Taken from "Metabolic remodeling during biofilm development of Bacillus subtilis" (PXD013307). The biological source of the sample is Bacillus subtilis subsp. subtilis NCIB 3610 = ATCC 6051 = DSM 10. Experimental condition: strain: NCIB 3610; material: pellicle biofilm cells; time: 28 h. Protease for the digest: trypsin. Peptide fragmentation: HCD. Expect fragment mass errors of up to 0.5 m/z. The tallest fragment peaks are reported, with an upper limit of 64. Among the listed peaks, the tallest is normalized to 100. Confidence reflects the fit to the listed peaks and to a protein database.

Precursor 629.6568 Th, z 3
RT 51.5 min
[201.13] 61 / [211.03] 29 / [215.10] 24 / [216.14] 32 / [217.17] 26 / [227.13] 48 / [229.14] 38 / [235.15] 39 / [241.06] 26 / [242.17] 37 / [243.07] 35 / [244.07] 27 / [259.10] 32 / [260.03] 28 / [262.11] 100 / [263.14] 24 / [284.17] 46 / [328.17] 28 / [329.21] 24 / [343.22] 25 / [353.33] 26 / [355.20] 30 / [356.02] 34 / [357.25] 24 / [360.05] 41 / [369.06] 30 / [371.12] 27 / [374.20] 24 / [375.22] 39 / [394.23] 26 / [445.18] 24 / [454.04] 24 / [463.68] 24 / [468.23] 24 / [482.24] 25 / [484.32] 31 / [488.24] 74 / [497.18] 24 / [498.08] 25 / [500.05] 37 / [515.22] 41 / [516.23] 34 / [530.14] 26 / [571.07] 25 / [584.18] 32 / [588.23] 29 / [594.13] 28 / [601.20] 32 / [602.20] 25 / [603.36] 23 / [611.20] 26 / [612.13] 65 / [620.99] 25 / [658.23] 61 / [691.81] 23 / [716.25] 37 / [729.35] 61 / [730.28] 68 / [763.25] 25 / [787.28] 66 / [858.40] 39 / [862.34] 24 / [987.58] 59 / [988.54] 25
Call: IDQAC[+57.0215]QALEEAGILIKD
Certainty: 0.99
Mods: carbamidomethylation on C5; Theoretical neutral mass: 1885.9455 Da; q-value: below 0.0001; Neutral mass: 1885.949 Da; Residues whose order the peaks leave open: I1-D2, Q3-A4, K16-D17
What each peak is:
ion	m/z
a2	201.13
b2-H2O	211.03
b2	229.14
y2	262.11
y3	375.22
y4	488.24
b9^2	515.22
b5	588.23
y5	601.20
y6	658.23
b6	716.25
y7	729.35
y13^2	730.28
b7	787.28
y8	858.40
y9	987.58
y9 isotope	988.54